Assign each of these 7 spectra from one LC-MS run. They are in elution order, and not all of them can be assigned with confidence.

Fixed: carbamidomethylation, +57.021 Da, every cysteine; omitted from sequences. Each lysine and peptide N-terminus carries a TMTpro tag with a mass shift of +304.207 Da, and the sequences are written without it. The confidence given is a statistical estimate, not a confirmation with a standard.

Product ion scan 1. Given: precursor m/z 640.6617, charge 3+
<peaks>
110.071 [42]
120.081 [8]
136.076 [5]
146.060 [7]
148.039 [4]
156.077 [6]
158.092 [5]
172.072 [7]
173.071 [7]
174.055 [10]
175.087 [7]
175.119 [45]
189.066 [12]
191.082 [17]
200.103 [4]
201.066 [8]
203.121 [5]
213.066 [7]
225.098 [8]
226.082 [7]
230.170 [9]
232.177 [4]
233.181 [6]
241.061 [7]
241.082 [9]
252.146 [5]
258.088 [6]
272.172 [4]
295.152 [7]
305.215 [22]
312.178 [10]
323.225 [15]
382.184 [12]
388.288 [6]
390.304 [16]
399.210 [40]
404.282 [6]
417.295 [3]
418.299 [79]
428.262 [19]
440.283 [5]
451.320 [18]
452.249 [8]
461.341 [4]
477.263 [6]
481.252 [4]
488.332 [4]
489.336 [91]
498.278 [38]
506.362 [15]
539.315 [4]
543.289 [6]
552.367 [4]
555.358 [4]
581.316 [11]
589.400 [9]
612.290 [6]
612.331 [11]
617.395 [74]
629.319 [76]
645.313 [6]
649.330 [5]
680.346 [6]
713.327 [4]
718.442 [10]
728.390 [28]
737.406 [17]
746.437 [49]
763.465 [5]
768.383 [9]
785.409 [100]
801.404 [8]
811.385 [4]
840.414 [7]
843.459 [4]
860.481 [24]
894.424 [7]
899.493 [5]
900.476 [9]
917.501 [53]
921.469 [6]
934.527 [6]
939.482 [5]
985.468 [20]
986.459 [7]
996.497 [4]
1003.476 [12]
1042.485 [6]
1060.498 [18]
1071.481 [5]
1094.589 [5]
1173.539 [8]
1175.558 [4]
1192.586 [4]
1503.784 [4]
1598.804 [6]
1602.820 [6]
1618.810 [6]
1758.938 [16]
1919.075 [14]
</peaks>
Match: LAQENGW[+31.9898]GVMVSHR
Conf.: 0.90
Not ruled out: none
Theoretical neutral mass: 1918.9644 Da
Precursor mass error: -0.6 ppm
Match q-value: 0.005
Species: Rattus norvegicus
Identified fragments: 785.409 = y7, 489.336 = b2, 418.299 = b1, 629.319 = y5, 617.395 = b3, 917.501 = b6, 746.437 = b4, 175.119 = y1, 110.071 = imm. H, 399.210 = y3, 498.278 = y4, 728.390 = y6, 860.481 = b5, 305.215 = tag ion, 985.468 = y8-H2O, 1060.498 = y9, 390.304 = a1, 382.184 = y3-NH3, 1003.476 = y8, 718.442 = a4, 312.178 = y2, 589.400 = a3, 768.383 = y7-NH3, 900.476 = b6-NH3, 225.098 = int. SH, 986.459 = y8-NH3, 295.152 = y2-NH3, 172.072 = int. NG, 612.290 = y5-NH3, 1042.485 = y9-H2O, 158.092 = y1-NH3, 899.493 = b6-H2O, 461.341 = a2, 1175.558 = b8-NH3, 843.459 = b5-NH3, 200.103 = int. AQ, 481.252 = y4-NH3, 1192.586 = b8

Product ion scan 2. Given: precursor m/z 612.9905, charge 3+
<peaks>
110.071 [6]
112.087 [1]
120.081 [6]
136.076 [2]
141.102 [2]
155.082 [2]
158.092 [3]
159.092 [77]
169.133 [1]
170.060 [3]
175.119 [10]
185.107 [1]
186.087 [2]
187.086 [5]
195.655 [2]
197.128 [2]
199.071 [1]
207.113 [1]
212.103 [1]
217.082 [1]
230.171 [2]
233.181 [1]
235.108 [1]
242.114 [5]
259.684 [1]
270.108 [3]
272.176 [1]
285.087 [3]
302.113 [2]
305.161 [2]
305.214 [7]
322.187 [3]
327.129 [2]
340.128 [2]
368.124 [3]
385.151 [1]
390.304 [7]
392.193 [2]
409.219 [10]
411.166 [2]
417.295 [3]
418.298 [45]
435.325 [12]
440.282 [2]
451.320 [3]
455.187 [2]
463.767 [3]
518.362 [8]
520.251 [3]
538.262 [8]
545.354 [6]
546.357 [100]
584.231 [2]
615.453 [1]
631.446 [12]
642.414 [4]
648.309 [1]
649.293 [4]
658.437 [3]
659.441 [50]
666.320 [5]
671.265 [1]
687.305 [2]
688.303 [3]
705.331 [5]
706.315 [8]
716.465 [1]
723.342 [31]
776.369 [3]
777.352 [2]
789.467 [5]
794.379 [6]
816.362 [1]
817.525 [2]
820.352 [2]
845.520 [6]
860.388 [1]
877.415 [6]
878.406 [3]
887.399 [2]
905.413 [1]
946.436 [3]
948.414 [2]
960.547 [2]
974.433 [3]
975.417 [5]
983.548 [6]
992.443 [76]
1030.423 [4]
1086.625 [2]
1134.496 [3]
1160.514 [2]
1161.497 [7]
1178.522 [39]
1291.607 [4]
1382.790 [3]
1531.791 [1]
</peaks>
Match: not identified

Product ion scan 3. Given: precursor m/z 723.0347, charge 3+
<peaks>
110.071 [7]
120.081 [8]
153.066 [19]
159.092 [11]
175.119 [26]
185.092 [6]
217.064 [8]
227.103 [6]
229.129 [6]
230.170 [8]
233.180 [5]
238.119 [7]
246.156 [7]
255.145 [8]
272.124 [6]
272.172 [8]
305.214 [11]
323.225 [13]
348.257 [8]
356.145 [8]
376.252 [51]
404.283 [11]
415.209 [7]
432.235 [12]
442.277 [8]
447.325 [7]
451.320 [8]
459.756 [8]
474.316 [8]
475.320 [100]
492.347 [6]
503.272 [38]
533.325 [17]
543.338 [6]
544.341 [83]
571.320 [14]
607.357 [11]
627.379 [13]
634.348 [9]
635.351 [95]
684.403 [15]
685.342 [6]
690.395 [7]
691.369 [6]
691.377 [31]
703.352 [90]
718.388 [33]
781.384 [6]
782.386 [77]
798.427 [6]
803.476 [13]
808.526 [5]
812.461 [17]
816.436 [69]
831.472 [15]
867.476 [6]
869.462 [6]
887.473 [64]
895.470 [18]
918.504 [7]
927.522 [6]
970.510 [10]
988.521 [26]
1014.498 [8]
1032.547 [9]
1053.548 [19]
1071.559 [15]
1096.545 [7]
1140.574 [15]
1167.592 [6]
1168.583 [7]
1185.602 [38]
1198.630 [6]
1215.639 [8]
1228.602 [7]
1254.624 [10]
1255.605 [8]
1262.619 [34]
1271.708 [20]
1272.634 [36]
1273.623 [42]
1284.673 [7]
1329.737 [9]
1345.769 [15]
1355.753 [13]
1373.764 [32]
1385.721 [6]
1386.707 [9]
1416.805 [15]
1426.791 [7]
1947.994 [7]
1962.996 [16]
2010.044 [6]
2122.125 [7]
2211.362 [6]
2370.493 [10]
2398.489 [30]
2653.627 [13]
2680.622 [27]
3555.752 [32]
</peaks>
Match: unknown

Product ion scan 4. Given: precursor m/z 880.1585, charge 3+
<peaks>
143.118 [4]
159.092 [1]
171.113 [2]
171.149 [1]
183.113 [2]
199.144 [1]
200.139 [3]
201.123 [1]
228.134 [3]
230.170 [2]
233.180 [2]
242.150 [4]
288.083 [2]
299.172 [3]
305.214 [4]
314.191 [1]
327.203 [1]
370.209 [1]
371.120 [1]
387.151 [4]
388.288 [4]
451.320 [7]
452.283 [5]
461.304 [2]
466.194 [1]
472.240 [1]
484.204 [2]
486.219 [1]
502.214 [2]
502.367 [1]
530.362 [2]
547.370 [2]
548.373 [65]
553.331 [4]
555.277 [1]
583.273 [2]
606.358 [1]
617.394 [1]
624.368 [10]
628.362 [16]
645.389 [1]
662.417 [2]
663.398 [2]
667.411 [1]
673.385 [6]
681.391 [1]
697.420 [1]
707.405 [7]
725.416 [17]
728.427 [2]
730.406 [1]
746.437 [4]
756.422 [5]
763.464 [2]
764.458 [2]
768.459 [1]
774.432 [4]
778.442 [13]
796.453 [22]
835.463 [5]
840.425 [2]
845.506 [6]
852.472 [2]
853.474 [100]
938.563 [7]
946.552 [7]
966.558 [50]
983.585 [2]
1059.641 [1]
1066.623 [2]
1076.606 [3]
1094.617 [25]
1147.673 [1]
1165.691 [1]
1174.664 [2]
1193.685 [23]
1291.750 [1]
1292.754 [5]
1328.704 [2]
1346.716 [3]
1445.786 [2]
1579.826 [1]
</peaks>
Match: unknown

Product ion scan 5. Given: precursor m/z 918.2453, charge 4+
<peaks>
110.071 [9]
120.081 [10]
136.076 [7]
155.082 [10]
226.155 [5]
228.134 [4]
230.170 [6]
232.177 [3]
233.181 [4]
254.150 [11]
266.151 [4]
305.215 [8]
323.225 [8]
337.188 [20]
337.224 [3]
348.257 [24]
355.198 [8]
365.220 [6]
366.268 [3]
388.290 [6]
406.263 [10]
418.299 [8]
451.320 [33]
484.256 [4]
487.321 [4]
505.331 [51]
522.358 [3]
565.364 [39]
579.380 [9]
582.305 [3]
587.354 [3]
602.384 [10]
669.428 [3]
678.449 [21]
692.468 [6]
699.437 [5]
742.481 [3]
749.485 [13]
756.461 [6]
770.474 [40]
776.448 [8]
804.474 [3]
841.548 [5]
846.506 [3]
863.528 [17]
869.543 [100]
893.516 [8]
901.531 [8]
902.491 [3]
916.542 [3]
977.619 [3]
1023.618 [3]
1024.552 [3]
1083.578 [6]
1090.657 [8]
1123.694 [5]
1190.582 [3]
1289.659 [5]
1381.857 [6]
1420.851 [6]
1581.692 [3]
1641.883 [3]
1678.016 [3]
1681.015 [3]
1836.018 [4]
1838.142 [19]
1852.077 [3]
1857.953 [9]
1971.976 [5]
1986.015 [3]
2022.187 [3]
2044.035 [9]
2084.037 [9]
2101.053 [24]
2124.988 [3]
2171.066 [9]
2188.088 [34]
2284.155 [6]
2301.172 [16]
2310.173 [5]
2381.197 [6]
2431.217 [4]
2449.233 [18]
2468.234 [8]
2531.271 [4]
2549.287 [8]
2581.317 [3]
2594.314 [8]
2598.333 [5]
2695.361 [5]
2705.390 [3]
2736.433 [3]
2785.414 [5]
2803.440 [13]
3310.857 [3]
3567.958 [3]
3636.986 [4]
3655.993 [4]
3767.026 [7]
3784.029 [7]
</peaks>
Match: TVPPAVPGVTFLSGGQSEEEASINLNAINK plus a sodium ion in place of a proton (+21.982 Da), site not determined
Conf.: 0.90
Not ruled out: none
Identified fragments: 869.543 = b6, 505.331 = b2, 770.474 = b5, 565.364 = y2, 451.320 = y1, 678.449 = y3, 2449.233 = b22-H2O, 863.528 = y5, 749.485 = y4, 254.150 = int. VPG, 155.082 = int. PG, 120.081 = imm. F, 406.263 = b1, 602.384 = b3, 1857.953 = y14, 1090.657 = y7, 305.215 = tag ion, 355.198 = int. PGVT, 365.220 = int. VPPA, 841.548 = a6, 699.437 = b4, 266.151 = int. PPA, 487.321 = b2-H2O, 228.134 = int. IN, 2531.271 = y21-NH3, 1641.883 = y12, 846.506 = y5-NH3, 742.481 = a5, 1023.618 = b8, 1986.015 = y15

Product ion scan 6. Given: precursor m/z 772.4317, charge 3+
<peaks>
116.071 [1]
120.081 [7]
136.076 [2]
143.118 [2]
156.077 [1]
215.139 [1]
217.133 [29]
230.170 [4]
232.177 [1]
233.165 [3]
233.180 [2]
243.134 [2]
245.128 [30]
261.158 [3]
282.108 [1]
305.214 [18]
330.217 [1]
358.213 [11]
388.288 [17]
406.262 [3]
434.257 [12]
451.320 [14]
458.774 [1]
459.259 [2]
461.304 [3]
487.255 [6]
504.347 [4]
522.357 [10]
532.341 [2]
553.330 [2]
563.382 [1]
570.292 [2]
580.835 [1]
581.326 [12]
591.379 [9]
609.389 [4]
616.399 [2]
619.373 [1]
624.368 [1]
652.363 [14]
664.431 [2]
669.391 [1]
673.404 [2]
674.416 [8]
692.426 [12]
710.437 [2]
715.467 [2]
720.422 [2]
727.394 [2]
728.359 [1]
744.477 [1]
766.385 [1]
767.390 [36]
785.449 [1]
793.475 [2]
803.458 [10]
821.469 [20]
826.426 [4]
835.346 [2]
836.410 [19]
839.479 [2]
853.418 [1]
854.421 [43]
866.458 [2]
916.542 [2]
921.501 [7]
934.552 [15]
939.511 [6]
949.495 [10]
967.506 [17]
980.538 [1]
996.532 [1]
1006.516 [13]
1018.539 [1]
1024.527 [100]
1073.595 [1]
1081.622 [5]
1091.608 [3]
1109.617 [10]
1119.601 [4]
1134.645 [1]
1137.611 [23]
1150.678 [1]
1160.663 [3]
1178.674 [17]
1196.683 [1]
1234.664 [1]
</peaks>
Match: no confident match

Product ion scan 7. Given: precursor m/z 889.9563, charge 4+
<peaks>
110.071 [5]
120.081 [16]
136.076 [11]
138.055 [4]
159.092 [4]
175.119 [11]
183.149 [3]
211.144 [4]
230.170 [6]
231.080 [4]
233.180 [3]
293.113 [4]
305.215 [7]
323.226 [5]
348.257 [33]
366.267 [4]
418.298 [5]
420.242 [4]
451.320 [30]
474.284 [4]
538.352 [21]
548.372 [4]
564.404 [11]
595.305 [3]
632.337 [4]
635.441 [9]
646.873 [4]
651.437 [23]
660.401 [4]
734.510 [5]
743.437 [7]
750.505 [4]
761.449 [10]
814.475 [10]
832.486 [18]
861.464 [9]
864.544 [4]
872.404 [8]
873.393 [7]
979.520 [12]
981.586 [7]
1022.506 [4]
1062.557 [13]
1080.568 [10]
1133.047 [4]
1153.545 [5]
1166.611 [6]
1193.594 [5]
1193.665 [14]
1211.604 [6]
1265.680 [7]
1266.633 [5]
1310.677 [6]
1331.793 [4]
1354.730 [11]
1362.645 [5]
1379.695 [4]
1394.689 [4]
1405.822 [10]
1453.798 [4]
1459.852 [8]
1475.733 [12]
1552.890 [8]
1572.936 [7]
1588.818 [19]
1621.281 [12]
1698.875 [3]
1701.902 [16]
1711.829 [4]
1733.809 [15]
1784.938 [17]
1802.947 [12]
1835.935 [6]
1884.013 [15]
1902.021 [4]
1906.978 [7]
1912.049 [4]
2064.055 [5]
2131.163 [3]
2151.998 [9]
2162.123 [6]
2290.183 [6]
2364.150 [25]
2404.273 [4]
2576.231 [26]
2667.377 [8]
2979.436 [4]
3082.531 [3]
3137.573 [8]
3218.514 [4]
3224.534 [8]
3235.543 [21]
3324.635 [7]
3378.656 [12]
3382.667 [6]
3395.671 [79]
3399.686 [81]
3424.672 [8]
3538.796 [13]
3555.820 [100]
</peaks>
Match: DKEPDVLFVGDSMVQLMQQYEIWR with a sodium ion in place of a proton (+21.982 Da); the site is not settled
Conf.: 0.90
Not ruled out: none
Species: Rattus norvegicus
Identified fragments: 2576.231 = y21, 2364.150 = y19, 120.081 = imm. F, 1193.665 = b5, 175.119 = y1, 136.076 = imm. Y, 1405.822 = b7, 2151.998 = y17, 1552.890 = b8, 3137.573 = y23, 981.586 = b3, 305.215 = tag ion, 1153.545 = y8, 2064.055 = b13, 1266.633 = y9, 474.284 = y3, 1133.047 = y18²⁺, 1022.506 = y7, 1711.829 = y13, 420.242 = b1, 1394.689 = y10, 159.092 = imm. W, 2404.273 = b16, 646.873 = b6²⁺
Likely also present: LNQTAM[+15.9949]TMVSFYEVEYTFDTNVLSK (4+), giving 451.320 = y1, 538.352 = y2, 651.437 = y3, 660.401 = b3, 750.505 = y4, 761.449 = b4, 832.486 = b5, 864.544 = y5, 979.520 = b6, 1080.568 = b7, 1211.604 = b8, 1310.677 = b9

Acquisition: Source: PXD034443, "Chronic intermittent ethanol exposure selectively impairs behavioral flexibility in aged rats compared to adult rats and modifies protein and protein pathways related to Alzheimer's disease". Sample from Rattus norvegicus. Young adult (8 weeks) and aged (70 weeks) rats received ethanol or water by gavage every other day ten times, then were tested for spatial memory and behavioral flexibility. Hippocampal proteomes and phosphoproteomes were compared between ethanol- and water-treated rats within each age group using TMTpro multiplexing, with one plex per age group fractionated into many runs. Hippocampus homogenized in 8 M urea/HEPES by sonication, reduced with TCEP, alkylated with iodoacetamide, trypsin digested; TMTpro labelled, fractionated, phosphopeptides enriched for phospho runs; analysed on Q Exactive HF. The sample: material: hippocampus; time: aged (70 weeks old at start); tmt mix: ethanol gavage and water gavage rats; fraction: 6. Digestion was done with trypsin. Source instrument: Q Exactive HF.